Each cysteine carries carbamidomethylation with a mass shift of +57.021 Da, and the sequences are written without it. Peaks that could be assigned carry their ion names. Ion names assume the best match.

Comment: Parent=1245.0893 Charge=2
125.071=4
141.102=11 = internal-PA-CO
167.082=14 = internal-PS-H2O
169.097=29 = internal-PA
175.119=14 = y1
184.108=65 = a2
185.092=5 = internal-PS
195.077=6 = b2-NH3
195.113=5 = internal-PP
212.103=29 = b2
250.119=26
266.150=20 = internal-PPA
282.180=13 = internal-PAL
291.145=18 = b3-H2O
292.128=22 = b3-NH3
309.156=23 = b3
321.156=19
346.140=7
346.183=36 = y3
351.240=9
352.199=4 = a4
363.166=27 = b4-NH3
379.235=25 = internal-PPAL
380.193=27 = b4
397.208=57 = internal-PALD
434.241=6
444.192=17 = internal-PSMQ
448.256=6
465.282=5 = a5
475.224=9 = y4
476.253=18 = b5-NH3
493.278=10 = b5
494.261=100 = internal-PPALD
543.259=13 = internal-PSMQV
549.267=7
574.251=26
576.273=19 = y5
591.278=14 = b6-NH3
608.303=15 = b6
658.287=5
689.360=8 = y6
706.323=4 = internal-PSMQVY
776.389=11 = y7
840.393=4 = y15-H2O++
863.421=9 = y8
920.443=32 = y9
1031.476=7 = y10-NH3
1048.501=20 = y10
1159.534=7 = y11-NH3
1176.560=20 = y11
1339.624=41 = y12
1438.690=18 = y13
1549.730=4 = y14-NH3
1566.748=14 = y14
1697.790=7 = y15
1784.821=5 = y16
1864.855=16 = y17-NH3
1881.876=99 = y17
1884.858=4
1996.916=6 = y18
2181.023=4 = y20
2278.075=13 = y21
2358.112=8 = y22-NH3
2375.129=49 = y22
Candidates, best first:
- NPPALDPSMQVYQQGSSLTEGNR (prob. 99%)
Modifications: none; Formula: C104H165N31O38S; Calculated mass: 2488.1653 Da; Intensity explained: 90%; Bond coverage: 21 of 22; Taxon: Spodoptera frugiperda; Neutral mass: 2488.164 Da

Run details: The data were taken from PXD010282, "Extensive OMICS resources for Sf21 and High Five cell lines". Species in the dataset: Spodoptera frugiperda and Trichoplusia ni. Experimental condition: strain: Sf21; material: cells; extract: tryptic peptides, high pH reversed-phase prefractionated; method: MaxQuant Andromeda peak list, HCD FTMS. The protease here was trypsin. The peak lists were processed by MaxQuant, which moves fragments of known charge to their 1+ m/z.